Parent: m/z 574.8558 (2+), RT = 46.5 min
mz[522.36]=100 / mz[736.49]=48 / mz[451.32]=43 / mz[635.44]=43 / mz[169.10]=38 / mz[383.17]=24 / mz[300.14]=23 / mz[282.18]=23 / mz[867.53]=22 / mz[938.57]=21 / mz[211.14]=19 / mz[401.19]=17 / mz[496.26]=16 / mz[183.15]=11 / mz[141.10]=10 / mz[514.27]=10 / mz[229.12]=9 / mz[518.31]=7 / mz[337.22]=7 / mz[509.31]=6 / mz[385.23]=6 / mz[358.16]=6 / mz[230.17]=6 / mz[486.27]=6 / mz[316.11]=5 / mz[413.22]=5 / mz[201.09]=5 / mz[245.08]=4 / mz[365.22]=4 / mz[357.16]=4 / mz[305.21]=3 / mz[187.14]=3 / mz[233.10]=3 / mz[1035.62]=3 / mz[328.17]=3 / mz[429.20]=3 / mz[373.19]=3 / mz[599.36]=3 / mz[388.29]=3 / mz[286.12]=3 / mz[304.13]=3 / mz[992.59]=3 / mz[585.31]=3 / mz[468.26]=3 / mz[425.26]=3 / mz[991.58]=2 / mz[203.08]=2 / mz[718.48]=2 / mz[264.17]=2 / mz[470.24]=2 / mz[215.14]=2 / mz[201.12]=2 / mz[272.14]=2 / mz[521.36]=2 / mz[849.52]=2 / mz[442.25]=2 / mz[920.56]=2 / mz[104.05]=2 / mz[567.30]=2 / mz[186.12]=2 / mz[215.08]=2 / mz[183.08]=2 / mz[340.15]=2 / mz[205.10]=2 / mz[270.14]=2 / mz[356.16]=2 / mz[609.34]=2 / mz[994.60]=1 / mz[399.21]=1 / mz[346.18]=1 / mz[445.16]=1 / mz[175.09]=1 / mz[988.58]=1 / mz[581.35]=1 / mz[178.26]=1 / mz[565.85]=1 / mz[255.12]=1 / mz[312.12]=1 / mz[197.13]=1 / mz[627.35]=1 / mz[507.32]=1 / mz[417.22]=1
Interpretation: IPAMTIAK[+304.2071]
Estimated confidence: 0.99
Other possibilities: none close
Molecular formula: C46[13C]7H94N10[15N]2O13S; Theoretical neutral mass: 1147.6960 Da; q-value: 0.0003; Protein: 60 kDa heat shock protein, mitochondrial (Hspd1, P63038); Stretches of unproven order: none
Fragment matches:
mz,ion
104.05,immonium M
141.10,PA-CO internal
169.10,PA internal
175.09,AM-CO internal
183.15,a2
187.14,TI-CO internal
197.13,TI-H2O internal
203.08,AM internal
205.10,MT-CO internal
211.14,b2
215.08,MT-H2O internal
215.14,TI internal
233.10,MT internal
264.17,b3-H2O
282.18,b3
286.12,AMT-H2O internal
300.14,PAM internal
304.13,AMT internal
305.21,intact tag
328.17,MTI-H2O internal
346.18,MTI internal
385.23,a4
401.19,PAMT internal
413.22,b4
417.22,AMTI internal
425.26,y5-H2O^2
451.32,y1
486.27,a5
496.26,b5-H2O
509.31,y7-H2O^2
514.27,b5
518.31,y7^2
522.36,y2
565.85,precursor-H2O^2
585.31,PAMTIA internal
599.36,a6
609.34,b6-H2O
627.35,b6
635.44,y3
718.48,y4-H2O
736.49,y4
849.52,y5-H2O
867.53,y5
920.56,y6-H2O
938.57,y6
1035.62,y7

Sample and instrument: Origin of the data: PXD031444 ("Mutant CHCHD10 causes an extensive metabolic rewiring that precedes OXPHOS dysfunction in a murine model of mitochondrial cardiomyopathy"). Taxon: Mus musculus. Sample conditions: material: heart. Enzyme: trypsin. MS instrument: Orbitrap Fusion Lumos | fragmentation: HCD.